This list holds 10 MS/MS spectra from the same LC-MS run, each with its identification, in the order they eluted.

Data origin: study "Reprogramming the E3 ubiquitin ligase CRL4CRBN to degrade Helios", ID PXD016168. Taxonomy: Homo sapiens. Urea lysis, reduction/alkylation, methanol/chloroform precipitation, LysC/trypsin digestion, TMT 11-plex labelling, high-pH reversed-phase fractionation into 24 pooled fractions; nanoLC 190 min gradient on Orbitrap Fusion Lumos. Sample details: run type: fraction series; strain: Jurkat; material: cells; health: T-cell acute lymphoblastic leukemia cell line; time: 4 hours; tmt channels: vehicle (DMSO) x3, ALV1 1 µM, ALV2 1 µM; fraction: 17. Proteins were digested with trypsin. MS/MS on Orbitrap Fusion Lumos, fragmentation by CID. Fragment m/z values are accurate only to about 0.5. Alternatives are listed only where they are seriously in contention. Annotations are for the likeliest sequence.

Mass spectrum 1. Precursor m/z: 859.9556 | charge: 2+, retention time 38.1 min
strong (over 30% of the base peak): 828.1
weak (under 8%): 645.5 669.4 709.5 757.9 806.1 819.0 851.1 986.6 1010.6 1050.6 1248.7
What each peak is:
* 669.4 = b5
* 709.5 = y4
* 851.1 = prec-H2O++
* 1010.6 = b8
* 1050.6 = y7
* 1248.7 = y9
Top candidate: (+229.16)-GPSPTPEDVSM(+15.99)K(+229.16) (90%)
Measured neutral mass: 1717.897 Da

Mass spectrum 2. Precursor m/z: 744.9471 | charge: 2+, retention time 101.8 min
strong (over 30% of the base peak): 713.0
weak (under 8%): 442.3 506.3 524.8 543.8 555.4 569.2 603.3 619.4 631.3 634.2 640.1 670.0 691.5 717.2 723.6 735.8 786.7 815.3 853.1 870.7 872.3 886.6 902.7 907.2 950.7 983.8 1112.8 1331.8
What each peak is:
* 506.3 = b2
* 619.4 = b3
* 870.7 = y6
* 983.8 = y7
Top candidate: (+229.16)-M(+15.99)ELPAVNLK(+229.16) (90%)
Measured neutral mass: 1487.880 Da

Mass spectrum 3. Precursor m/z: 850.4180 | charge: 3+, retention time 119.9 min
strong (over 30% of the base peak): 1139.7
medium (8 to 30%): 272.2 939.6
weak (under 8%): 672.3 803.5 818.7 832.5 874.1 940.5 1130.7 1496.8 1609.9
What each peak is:
* 272.2 = y2
* 672.3 = y6
* 803.5 = y7
* 874.1 = b14++
* 1130.7 = b19-H2O++
* 1139.7 = b19++
* 1496.8 = b12
* 1609.9 = b13
Top candidate: (+229.16)-ESLGGTETEYSLLHMPSTDPR (90%)
Measured neutral mass: 2548.232 Da

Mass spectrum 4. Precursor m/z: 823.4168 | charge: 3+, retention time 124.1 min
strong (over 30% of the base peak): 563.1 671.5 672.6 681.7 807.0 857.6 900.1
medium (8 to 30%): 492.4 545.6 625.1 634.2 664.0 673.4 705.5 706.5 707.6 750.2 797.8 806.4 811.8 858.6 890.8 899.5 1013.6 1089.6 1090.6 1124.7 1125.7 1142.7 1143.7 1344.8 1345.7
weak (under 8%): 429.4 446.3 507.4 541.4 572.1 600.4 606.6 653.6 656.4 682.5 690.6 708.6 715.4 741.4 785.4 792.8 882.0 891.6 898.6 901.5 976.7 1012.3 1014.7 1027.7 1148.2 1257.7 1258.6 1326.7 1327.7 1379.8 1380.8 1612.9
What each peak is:
* 446.3 = y4
* 563.1 = y11++
* 600.4 = b3
* 606.6 = y12++
* 664.0 = y13++ or b10-H2O++
* 671.5 = y7
* 715.4 = b4
* 750.2 = b12++
* 806.4 = b13++
* 857.6 = y8
* 858.6 = y8 isotope
* 890.8 = b14-H2O++
* 899.5 = b14++
* 976.7 = b16++
* 1012.3 = b17++
* 1013.6 = b7
* 1014.7 = b7 isotope
* 1027.7 = y10
* 1124.7 = y11
* 1125.7 = b8-NH3
* 1142.7 = b8
* 1143.7 = b8 isotope
* 1257.7 = b9
* 1258.6 = b9 isotope
* 1327.7 = b10-NH3
* 1344.8 = b10
* 1345.7 = b10 isotope
Top candidate: (+229.16)-NQQDGQLEDSPGLWPGAGTIR (99%)
Measured neutral mass: 2467.229 Da

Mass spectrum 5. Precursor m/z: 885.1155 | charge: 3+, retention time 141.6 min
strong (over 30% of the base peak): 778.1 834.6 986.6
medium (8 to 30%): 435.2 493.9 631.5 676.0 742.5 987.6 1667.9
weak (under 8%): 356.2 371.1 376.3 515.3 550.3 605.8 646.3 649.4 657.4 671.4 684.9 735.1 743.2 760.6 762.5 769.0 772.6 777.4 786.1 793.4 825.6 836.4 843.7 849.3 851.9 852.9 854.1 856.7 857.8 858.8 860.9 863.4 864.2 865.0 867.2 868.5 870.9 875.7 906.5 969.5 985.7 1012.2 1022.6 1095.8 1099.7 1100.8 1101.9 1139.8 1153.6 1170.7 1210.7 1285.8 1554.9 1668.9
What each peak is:
* 376.3 = y1
* 493.9 = y7++
* 631.5 = y4
* 649.4 = b4
* 676.0 = b11-H2O++
* 684.9 = b11++
* 760.6 = y5
* 762.5 = b5
* 769.0 = b13-H2O++
* 778.1 = b13++
* 825.6 = b14-H2O++
* 834.6 = b14++
* 875.7 = b6
* 986.6 = y7
* 987.6 = y7 isotope
* 1012.2 = b17++
* 1022.6 = b7
* 1099.7 = y8
* 1100.8 = y8 isotope
* 1139.8 = b20++
* 1153.6 = b8
* 1170.7 = y9
* 1210.7 = b9
* 1285.8 = y10
* 1554.9 = b13
* 1667.9 = b14
* 1668.9 = b14 isotope
Top candidate: (+229.16)-NGM(+15.99)TLLM(+15.99)MGSADALPEEPSAK(+229.16) (90%); or (+229.16)-NGM(+15.99)TLLMM(+15.99)GSADALPEEPSAK(+229.16) (10%)
Measured neutral mass: 2652.325 Da

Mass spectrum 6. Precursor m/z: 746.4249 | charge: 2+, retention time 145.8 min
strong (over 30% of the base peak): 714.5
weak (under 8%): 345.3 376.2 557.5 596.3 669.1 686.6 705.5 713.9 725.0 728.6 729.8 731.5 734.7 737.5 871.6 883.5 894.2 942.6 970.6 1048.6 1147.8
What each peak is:
* 345.3 = b1
* 557.5 = b3
* 737.5 = prec-H2O++
* 871.6 = b6
* 970.6 = b7
Top candidate: (+229.16)-DVLSNLVM(+15.99)ISR (90%)
Measured neutral mass: 1490.835 Da

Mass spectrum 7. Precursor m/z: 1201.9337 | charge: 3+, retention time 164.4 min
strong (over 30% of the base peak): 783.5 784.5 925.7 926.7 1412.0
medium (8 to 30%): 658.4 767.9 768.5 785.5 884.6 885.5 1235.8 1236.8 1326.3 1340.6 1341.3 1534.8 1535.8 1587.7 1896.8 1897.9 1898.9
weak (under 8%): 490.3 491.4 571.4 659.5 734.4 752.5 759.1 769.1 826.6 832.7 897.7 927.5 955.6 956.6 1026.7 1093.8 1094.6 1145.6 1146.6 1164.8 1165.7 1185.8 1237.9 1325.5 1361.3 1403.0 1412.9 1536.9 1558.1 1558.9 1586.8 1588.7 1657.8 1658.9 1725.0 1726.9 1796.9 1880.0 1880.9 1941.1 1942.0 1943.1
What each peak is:
* 490.3 = y3
* 571.4 = b3
* 658.4 = b4
* 659.5 = b4 isotope
* 767.9 = y14++
* 783.5 = y6
* 784.5 = y6 isotope
* 826.6 = b6
* 832.7 = y15++
* 884.6 = y7
* 885.5 = y7 isotope
* 925.7 = b7
* 926.7 = b7 isotope
* 955.6 = y8
* 956.6 = y8 isotope
* 1093.8 = b9
* 1164.8 = b10
* 1235.8 = b11
* 1325.5 = b25++
* 1534.8 = y14
* 1535.8 = y14 isotope
* 1558.1 = b30++
* 1725.0 = b16
* 1880.0 = y17
* 1941.1 = b18
Top candidate: (+229.16)-EVLSPAVPAAAPSSSMSEEPGPEQAATPPVWER (90%)
Measured neutral mass: 3602.779 Da

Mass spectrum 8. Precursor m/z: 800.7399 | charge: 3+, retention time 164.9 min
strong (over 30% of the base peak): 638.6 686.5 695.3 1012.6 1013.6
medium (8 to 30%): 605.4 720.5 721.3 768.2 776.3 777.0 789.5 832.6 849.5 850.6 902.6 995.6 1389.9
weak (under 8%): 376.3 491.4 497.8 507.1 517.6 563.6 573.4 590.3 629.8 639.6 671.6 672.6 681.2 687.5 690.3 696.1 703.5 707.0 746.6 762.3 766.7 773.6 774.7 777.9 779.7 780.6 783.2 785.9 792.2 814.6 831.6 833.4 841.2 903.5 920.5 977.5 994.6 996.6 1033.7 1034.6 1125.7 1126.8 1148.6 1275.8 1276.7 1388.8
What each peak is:
* 376.3 = y1
* 491.4 = y2
* 573.4 = b3
* 605.4 = y3
* 638.6 = b9++
* 686.5 = b4
* 687.5 = b4 isotope
* 695.3 = b10++
* 720.5 = y4
* 721.3 = y4 isotope
* 773.6 = b5
* 776.3 = b11++
* 814.6 = y11++
* 849.5 = y5
* 850.6 = y5 isotope
* 902.6 = b6
* 994.6 = y6-H2O
* 995.6 = y6-NH3
* 996.6 = y6-NH3 isotope
* 1012.6 = y6
* 1013.6 = y6 isotope
* 1033.7 = b7
* 1034.6 = b7 isotope
* 1125.7 = y7
* 1126.8 = y7 isotope
* 1275.8 = b9
* 1388.8 = b10
Top candidate: (+229.16)-TEIISEMNQIYEDNDK(+229.16) (99%)
Measured neutral mass: 2399.198 Da

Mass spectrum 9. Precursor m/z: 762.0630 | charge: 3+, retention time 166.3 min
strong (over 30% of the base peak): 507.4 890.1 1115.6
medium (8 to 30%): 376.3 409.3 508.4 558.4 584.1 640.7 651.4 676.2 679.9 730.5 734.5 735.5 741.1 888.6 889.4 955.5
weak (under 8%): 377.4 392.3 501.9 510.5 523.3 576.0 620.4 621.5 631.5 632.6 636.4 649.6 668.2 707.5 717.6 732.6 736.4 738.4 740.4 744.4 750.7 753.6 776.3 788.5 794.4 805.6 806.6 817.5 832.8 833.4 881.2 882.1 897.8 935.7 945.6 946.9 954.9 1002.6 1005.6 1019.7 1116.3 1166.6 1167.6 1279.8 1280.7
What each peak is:
* 376.3 = y1
* 377.4 = y1 isotope
* 507.4 = y2
* 508.4 = y2 isotope
* 584.1 = b9++
* 620.4 = y3
* 640.7 = b10++
* 649.6 = b4
* 676.2 = b11++
* 734.5 = y4
* 740.4 = b12++
* 788.5 = y5-NH3
* 805.6 = y5
* 806.6 = y5 isotope
* 833.4 = b6
* 889.4 = b15++
* 935.7 = y15++
* 1005.6 = y7
* 1019.7 = b8
* 1166.6 = b9
* 1279.8 = b10
Top candidate: (+229.16)-QGSM(+15.99)SPDAFLAEANLMK(+229.16) (99%)
Measured neutral mass: 2283.167 Da

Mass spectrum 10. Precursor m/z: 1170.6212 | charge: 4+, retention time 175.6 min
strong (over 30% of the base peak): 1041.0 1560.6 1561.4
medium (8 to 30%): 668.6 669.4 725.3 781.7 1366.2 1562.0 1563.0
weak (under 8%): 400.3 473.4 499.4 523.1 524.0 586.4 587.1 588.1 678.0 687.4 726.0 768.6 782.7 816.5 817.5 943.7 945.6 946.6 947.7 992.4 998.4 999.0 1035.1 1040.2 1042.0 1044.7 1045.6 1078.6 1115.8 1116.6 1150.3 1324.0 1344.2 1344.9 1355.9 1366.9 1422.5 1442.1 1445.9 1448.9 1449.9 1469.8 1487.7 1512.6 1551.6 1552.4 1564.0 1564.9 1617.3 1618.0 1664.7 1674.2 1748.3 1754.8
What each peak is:
* 668.6 = b10++
* 725.3 = b11++
* 781.7 = b12++
* 945.6 = b7
* 1044.7 = b8
* 1562.0 = b12
* 1563.0 = b12 isotope
Top candidate: (+229.16)-VAVSTEEVQYLIPPESQVEK(+229.16)PVAEDEPAAGDK(+229.16)PAAAEQ (90%)
Measured neutral mass: 4678.456 Da